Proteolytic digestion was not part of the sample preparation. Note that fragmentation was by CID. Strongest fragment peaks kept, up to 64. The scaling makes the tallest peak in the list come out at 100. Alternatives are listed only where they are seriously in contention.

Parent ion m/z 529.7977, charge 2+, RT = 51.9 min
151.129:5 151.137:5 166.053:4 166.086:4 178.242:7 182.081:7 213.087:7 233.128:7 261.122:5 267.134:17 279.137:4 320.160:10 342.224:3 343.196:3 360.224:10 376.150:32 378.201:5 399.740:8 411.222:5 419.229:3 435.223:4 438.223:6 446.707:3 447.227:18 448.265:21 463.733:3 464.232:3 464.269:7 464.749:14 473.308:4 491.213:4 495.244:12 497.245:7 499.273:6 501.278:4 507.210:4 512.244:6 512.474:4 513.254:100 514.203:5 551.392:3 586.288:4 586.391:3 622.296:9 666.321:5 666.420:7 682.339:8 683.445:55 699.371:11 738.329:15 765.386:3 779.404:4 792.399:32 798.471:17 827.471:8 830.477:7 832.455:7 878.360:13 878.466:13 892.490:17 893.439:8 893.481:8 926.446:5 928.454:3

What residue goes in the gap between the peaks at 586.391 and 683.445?
They sit 97.054 apart, and that matches proline (P) (residue mass 97.053).

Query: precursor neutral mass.
Applying (m/z − 1.00728) × 2 yields 1057.581 Da.

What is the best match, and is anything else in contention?
1. YPDPLIKVN - firm, 99%

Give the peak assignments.
360.224,y3
473.308,y4
586.391,y5
683.445,y6
342.224,y6 2+
798.471,y7
399.740,y7 2+
448.265,y8 2+
261.122,b2
376.150,b3
586.288,b5
699.371,b6
827.471,b7
343.196,y3-NH3
666.420,y6-NH3
233.128,a2
551.392,internal-PLIKV

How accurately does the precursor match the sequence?
Against the calculated m/z of 529.7977, the error is 0.0 ppm.

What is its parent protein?
Small ribosomal subunit protein eS4, X isoform (RPS4X, P62701), residues 149 to 157 (other genes whose proteins hold it: 1).

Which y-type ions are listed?
y3, y4, y5, y6, y7 and y8.